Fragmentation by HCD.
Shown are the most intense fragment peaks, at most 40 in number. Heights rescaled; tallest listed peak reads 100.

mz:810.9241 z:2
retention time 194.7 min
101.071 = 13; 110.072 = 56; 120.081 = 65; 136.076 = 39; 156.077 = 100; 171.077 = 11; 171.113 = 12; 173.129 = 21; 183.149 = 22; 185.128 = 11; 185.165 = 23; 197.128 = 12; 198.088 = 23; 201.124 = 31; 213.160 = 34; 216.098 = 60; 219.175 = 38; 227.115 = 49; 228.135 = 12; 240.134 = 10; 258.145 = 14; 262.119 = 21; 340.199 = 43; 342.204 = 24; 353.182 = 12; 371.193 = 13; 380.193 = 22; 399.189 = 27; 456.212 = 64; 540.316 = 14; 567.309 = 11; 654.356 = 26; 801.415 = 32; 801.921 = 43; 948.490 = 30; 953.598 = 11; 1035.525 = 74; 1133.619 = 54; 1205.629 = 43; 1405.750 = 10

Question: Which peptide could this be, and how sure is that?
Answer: QSSLGLSFFNSILAH (very high)

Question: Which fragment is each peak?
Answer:
ion	m/z
y1	156.077
y2	227.115
y3	340.199
y5	540.316
y6	654.356
y7	801.415
y8	948.490
y9	1035.525
y11	1205.629
y13	1405.750
b2	216.098
b2-18	198.088
b4-17	399.189
b5-17	456.212
a1	101.071
parent-18^2	801.921
int(LG)	171.113
int(SL-28)	173.129
int(LA)	185.128
int(SL)	201.124
int(SLG-18)	240.134
int(SLG)	258.145
int(FN)	262.119
imm(H)	110.072
imm(F)	120.081